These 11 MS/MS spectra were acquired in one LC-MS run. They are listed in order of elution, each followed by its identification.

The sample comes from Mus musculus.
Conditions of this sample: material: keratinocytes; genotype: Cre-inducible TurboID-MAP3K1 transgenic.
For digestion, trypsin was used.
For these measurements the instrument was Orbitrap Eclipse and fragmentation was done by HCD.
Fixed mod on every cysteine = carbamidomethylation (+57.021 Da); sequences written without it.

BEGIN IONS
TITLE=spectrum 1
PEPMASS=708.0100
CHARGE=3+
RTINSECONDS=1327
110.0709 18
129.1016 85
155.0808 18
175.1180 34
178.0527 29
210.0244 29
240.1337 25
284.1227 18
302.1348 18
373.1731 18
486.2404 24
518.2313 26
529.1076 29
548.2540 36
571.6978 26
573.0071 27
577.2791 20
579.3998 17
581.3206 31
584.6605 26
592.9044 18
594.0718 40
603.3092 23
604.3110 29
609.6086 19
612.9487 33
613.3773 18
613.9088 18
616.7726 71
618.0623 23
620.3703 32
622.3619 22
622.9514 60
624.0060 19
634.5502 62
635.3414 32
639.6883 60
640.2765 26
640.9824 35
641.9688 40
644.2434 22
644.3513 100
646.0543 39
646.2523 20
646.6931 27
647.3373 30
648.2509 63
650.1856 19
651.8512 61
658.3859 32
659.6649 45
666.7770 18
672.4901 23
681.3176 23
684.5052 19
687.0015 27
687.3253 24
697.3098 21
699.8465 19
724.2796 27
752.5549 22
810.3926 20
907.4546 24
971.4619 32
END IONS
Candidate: ATEALKSEEKPM[Oxidation]DVSAM[Oxidation]PR
Estimated probability: 90%
Ions assigned: b(2)-H2O at 155.0808; y(1) at 175.1180; b(3)-H2O at 284.1227; b(3) at 302.1348; b(4) at 373.1731; y(9)++ at 518.2313; y(5) at 577.2791; y(9)-CH4SO at 971.4619

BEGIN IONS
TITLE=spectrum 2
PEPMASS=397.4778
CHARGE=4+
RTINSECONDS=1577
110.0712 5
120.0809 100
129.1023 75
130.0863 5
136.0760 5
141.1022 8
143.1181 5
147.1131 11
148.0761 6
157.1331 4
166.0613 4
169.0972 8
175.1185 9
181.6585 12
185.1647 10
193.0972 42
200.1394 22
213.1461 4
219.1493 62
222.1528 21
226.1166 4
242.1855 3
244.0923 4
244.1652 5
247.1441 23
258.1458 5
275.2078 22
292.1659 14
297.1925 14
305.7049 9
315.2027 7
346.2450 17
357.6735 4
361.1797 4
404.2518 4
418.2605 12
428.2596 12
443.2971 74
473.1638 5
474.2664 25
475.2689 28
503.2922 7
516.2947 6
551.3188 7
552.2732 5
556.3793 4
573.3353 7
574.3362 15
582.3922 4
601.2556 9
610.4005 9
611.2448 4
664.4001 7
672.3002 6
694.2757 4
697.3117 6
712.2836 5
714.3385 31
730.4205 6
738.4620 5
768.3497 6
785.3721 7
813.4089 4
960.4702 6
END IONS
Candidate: FVLKNENDAIPAKK
Estimated probability: 99%
Ions assigned: imm F at 120.0809; y(1)-H2O at 129.1023; y(1)-NH3 at 130.0863; int PA-CO at 141.1022; y(1) at 147.1131; int PA at 169.0972; int AK at 200.1394; a(2) at 219.1493; y(4)++ at 222.1528; int LK at 242.1855; int NE at 244.0923; b(2) at 247.1441; y(2) at 275.2078; int PAK at 297.1925; y(3) at 346.2450; y(4) at 443.2971; int NEND at 473.1638; y(5) at 556.3793; b(8) at 960.4702

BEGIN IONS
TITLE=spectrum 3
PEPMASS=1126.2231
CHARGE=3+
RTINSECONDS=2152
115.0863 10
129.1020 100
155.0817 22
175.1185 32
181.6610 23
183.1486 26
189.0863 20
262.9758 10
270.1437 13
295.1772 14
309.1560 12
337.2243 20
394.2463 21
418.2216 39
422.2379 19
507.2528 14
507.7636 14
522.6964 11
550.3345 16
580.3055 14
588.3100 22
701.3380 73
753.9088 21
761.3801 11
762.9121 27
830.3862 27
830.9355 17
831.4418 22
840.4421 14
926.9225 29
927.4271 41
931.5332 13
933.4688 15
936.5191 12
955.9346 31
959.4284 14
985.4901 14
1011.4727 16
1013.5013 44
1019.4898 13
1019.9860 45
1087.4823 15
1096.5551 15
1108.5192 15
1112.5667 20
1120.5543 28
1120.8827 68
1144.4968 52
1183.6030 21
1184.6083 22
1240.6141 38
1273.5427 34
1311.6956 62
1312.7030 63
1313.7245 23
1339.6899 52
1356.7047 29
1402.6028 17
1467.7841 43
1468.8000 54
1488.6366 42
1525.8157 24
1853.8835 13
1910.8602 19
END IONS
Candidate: TSVGSRPQAEVAGVKGPGPISQEGQEEGPEGWR
Estimated probability: 99%
Ions assigned: int GP at 155.0817; y(1) at 175.1185; b(2) at 189.0863; b(3)-H2O at 270.1437; int GPGP at 309.1560; y(3) at 418.2216; b(10)++ at 507.2528; int PGPISQ at 580.3055; b(6) at 588.3100; y(6) at 701.3380; b(16)-H2O++ at 753.9088; b(16)++ at 762.9121; y(7) at 830.3862; b(18)-H2O++ at 830.9355; b(18)-NH3++ at 831.4418; y(17)++ at 926.9225; y(17)++ M+1 at 927.4271; b(20)-NH3++ at 936.5191; y(8) at 959.4284; b(10) at 1013.5013; y(19)++ at 1019.4898; y(9) at 1087.4823; b(11) at 1112.5667; parent-NH3+++ at 1120.5543; parent-NH3+++ M+1 at 1120.8827; y(10) at 1144.4968; b(12) at 1183.6030; b(12) M+1 at 1184.6083; b(13) at 1240.6141; y(11) at 1273.5427; a(14) at 1311.6956; a(14) M+1 at 1312.7030; b(14) at 1339.6899; b(15) at 1467.7841; b(15) M+1 at 1468.8000; y(13) at 1488.6366

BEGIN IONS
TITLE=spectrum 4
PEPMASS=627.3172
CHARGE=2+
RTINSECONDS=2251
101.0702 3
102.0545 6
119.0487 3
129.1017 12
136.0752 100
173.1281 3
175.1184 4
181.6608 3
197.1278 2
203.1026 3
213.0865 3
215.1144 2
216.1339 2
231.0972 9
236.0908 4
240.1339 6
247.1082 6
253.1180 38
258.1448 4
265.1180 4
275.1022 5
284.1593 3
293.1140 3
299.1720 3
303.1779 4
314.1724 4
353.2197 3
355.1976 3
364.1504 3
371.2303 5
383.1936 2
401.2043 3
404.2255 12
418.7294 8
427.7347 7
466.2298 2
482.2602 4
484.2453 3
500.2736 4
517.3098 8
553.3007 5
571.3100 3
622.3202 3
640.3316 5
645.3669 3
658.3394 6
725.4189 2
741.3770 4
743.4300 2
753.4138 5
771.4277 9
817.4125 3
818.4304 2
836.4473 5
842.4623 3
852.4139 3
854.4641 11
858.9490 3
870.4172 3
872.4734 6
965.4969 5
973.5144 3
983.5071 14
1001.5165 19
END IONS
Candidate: EKLEASITEYA
Estimated probability: 99%
Ions assigned: a(1) at 102.0545; imm Y at 136.0752; int TE-CO at 203.1026; int TE-H2O at 213.0865; int TE at 231.0972; b(2)-H2O at 240.1339; y(2) at 253.1180; b(2) at 258.1448; int EY-CO at 265.1180; int EY-H2O at 275.1022; int EY at 293.1140; int LEA at 314.1724; b(3)-H2O at 353.2197; y(3)-H2O at 364.1504; b(3) at 371.2303; int LEAS at 401.2043; b(8)-H2O++ at 427.7347; b(4)-H2O at 482.2602; b(4) at 500.2736; b(5)-H2O at 553.3007; b(5) at 571.3100; b(6)-H2O at 640.3316; b(6) at 658.3394; a(7) at 743.4300; b(7)-H2O at 753.4138; b(7) at 771.4277; b(8)-H2O at 854.4641; b(8) at 872.4734; b(9)-H2O at 983.5071; b(9) at 1001.5165
Looks chimeric with: SKAEAESLYQSKYEELQITAGR [z=4] - y(1) at 175.1184; b(2) at 216.1339; y(3) at 303.1779; y(4) at 404.2255; y(5) at 517.3098; y(6) at 645.3669

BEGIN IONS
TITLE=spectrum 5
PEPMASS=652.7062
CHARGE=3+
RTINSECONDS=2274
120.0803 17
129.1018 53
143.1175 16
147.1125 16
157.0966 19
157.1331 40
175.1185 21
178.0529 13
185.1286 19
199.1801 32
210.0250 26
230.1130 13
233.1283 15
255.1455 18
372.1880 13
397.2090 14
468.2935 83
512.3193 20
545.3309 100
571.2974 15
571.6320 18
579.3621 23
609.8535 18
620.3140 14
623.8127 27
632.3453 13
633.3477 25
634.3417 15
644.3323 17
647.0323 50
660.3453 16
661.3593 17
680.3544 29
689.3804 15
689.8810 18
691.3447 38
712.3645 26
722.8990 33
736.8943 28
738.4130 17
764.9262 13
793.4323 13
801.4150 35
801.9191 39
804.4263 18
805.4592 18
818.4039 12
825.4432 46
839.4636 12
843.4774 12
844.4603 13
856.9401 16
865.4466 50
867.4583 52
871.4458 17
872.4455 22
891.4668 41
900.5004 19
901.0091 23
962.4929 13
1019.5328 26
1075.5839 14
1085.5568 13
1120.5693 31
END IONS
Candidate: RLLEPEEPGLSRPPLPR
Estimated probability: 90%
Ions assigned: y(1) at 175.1185; y(2)-NH3 at 255.1455; int EPGL at 397.2090; y(8)++ at 468.2935; b(4) at 512.3193; y(10)++ at 545.3309; y(5) at 579.3621; y(11)++ at 609.8535; parent-NH3+++ at 647.0323; b(12)++ at 689.3804; b(12)++ M+1 at 689.8810; y(13)++ at 722.8990; b(6) at 738.4130; a(7) at 839.4636; b(7) at 867.4583; y(16)++ at 900.5004; y(16)++ M+1 at 901.0091

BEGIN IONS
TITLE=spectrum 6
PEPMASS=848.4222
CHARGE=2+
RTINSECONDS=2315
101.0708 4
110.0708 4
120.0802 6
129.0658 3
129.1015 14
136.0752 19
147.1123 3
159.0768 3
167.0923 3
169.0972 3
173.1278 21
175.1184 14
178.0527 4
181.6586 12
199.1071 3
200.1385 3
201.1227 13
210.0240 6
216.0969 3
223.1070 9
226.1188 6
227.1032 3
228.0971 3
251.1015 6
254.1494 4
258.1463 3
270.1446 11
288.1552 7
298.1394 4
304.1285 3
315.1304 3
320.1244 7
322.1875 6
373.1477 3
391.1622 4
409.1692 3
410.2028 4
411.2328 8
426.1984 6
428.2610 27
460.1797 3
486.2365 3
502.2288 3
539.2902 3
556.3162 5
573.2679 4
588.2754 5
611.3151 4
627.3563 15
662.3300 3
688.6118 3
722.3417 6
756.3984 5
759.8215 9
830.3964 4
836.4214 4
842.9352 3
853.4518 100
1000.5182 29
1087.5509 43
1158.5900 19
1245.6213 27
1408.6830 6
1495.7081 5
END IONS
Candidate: SLSYSASFPEAQPGVR
Estimated probability: 99%
Ions assigned: imm Q at 101.0708; imm F at 120.0802; imm Y at 136.0752; int SA at 159.0768; a(2) at 173.1278; y(1) at 175.1184; int PE-CO at 199.1071; b(2) at 201.1227; int SY-CO at 223.1070; int QP at 226.1188; int PE at 227.1032; int SY at 251.1015; int PGV at 254.1494; b(3)-H2O at 270.1446; b(3) at 288.1552; int PEA at 298.1394; int SYSA at 409.1692; y(4)-NH3 at 411.2328; int PEAQ at 426.1984; y(4) at 428.2610; y(5)-NH3 at 539.2902; y(5) at 556.3162; y(6) at 627.3563; y(7) at 756.3984; y(8)-NH3 at 836.4214; y(8) at 853.4518; y(9) at 1000.5182; y(10) at 1087.5509; y(11) at 1158.5900; y(12) at 1245.6213; y(13) at 1408.6830; y(14) at 1495.7081

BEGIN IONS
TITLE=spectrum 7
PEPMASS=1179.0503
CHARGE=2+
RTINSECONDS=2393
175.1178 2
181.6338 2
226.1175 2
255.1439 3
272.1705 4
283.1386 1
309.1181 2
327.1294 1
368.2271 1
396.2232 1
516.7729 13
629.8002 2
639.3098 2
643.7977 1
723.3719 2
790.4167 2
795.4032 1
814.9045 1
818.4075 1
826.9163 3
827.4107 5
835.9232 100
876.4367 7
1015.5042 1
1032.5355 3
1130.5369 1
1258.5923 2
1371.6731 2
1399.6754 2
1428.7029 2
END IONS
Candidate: [Gln->pyro-Glu]-QSQSTGDPQGLQDRPSCFIPR
Estimated probability: 90%
Ions assigned: y(1) at 175.1178; int PQ at 226.1175; y(2)-NH3 at 255.1439; y(2) at 272.1705; int PQG at 283.1386; b(3)-H2O at 309.1181; b(3) at 327.1294; y(3)-NH3 at 368.2271; int PQGL at 396.2232; y(10)-NH3++ at 629.8002; int PQGLQD at 639.3098; y(12)++ at 723.3719; y(14)-H2O++ at 826.9163; y(14)-NH3++ at 827.4107; y(14)++ at 835.9232; y(7) at 876.4367; y(8)-NH3 at 1015.5042; y(8) at 1032.5355; y(9)-NH3 at 1130.5369; y(10)-NH3 at 1258.5923; y(11)-NH3 at 1371.6731; y(12)-NH3 at 1428.7029

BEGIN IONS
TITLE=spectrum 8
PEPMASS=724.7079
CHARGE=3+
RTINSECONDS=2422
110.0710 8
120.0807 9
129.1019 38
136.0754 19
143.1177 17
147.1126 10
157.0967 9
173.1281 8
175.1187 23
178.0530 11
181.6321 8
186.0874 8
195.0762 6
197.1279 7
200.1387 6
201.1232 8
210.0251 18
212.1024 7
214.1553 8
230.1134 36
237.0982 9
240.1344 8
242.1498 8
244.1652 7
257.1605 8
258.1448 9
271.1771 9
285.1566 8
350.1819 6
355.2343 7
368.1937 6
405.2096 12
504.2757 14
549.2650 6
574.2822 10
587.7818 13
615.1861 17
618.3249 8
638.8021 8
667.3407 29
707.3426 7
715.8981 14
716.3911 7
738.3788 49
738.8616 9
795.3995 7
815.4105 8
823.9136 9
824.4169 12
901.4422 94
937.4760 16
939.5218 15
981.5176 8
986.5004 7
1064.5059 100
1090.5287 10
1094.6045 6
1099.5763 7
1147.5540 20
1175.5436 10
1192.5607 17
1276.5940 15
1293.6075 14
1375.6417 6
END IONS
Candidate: GAGIGGLGITVEGPSESKINCR
Estimated probability: 90%
Ions assigned: y(1) at 175.1187; b(3) at 186.0874; y(10)++ at 574.2822; y(11)++ at 638.8021; y(13)++ at 738.8616; y(14)++ at 795.3995; y(15)++ at 823.9136; y(15)++ M+1 at 824.4169; y(18)++ at 937.4760; y(9) at 1090.5287; y(10) at 1147.5540; y(11) at 1276.5940
Looks chimeric with: GVTQYYAYVTER [z=2] - b(2) at 157.0967; b(3) at 258.1448; y(3) at 405.2096; y(4) at 504.2757; b(5) at 549.2650; y(5) at 667.3407; y(6) at 738.3788; y(7) at 901.4422; y(8) at 1064.5059; y(9) at 1192.5607; y(10) at 1293.6075

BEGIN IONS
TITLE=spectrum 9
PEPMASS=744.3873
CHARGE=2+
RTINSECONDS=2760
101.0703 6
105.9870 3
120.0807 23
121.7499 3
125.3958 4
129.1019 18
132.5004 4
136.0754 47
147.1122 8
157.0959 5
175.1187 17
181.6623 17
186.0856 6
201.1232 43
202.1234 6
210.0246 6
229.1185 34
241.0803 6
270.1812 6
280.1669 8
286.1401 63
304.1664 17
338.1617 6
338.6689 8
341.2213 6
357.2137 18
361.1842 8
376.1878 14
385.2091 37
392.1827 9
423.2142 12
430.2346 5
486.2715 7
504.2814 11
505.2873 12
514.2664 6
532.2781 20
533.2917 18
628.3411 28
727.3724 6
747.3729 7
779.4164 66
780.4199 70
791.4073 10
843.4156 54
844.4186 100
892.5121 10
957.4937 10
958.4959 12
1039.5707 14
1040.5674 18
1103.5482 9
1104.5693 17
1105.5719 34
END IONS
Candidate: DLGVFIPAPM[Oxidation]AQGR
Estimated probability: 90%
Ions assigned: imm Q at 101.0703; imm F at 120.0807; y(1) at 175.1187; a(2) at 201.1232; b(2) at 229.1185; int LGV at 270.1812; b(3) at 286.1401; int GVF at 304.1664; a(4) at 357.2137; b(4) at 385.2091; a(5) at 504.2814; b(5)-H2O at 514.2664; b(5) at 532.2781; y(8)-CH4SO at 779.4164; y(8) at 843.4156; y(10)-CH4SO at 1039.5707; y(10)-CH4SO M+1 at 1040.5674

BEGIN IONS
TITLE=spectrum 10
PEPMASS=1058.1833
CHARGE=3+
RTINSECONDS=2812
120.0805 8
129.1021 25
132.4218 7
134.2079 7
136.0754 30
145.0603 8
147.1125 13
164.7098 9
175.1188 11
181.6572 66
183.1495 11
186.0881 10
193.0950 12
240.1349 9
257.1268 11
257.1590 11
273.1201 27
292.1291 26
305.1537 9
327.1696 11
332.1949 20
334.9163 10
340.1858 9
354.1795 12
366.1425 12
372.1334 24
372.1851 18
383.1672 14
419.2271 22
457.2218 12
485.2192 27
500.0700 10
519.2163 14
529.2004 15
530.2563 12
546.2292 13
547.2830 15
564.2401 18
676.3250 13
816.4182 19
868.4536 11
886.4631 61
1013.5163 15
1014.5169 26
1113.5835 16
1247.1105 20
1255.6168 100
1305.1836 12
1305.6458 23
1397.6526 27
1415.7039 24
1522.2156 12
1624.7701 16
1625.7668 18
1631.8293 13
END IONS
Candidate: SGQAGYVPCNILAEARQEDVGAPLEQSGQK
Estimated probability: 90%
Ions assigned: y(1)-H2O at 129.1021; imm Y at 136.0754; b(2) at 145.0603; y(1) at 147.1125; int GQ at 186.0881; y(2)-H2O at 257.1590; b(3) at 273.1201; int AGY at 292.1291; y(3) at 332.1949; int PLE at 340.1858; int PCN at 372.1334; b(5)-H2O at 383.1672; y(4) at 419.2271; int PCNI at 485.2192; y(5)-NH3 at 530.2563; b(6)-H2O at 546.2292; y(5) at 547.2830; b(6) at 564.2401; y(6) at 676.3250; y(8)-H2O at 868.4536; y(8) at 886.4631; y(19)++ at 1013.5163; y(10) at 1014.5169; y(11) at 1113.5835; y(23)-NH3++ at 1247.1105; y(23)++ at 1255.6168; y(15)-NH3 at 1624.7701; y(15)-NH3 M+1 at 1625.7668

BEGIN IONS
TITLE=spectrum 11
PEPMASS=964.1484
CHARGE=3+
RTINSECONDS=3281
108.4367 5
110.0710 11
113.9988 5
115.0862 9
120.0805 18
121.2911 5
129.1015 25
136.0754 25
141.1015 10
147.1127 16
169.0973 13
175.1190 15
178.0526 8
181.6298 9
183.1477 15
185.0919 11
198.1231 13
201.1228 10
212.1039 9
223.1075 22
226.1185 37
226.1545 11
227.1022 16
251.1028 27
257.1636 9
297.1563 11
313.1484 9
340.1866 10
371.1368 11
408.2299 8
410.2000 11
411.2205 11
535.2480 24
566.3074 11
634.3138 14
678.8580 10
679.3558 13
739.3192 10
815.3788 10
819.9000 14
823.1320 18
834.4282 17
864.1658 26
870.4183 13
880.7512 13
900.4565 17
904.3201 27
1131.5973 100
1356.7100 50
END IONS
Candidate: SYVSEPELASLSGDVPQPSLSLVGSESR
Estimated probability: 90%
Ions assigned: imm Y at 136.0754; y(1) at 175.1190; a(2) at 223.1075; b(2) at 251.1028; int QPS at 313.1484; int PEL at 340.1866; int PQPS at 410.2000; int PELA at 411.2205; y(5) at 535.2480; y(11)++ at 566.3074; y(6) at 634.3138; y(13)++ at 678.8580; y(13)++ M+1 at 679.3558; y(8) at 834.4282; y(11) at 1131.5973; y(13) at 1356.7100